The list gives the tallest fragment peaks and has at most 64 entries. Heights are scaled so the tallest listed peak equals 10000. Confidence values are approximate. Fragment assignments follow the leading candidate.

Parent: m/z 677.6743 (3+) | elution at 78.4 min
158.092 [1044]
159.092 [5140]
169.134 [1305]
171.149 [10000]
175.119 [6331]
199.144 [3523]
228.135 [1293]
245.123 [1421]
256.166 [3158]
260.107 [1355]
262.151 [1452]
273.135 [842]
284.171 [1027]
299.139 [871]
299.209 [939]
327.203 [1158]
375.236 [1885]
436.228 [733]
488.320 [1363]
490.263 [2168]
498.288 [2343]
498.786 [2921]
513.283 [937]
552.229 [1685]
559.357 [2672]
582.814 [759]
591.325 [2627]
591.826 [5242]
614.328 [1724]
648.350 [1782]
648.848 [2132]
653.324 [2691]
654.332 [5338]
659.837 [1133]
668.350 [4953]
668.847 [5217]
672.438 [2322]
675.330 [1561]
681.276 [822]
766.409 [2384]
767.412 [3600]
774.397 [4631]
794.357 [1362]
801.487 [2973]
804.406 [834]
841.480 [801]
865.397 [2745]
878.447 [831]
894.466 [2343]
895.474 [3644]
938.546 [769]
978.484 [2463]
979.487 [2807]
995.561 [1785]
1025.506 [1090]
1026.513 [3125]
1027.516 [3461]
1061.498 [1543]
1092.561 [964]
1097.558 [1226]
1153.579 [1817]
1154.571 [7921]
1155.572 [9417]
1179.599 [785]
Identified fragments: imm(W) 159.092 | b7 774.397 | b10 1027.516 | y6 614.328 | b6 675.330 | y10 1061.498 | y2 284.171 | y5 513.283 | y7 804.406 | b8^2 436.228
Match: VAYHFGVPVGAEW[Trp->Kynurenin]TGTAHK
Match probability: 40%
Alternative assignments: another sequence or form, 60%
Precursor neutral mass: 2030.001 Da

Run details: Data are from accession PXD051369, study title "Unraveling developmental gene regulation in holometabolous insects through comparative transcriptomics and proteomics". The specimen is from Bombyx mori. The sample: material: whole animal; time: egg, freshly laid (white); stage: egg. Proteolysis was carried out with trypsin. Fragment spectra were generated by HCD and measured on Orbitrap Exploris 480.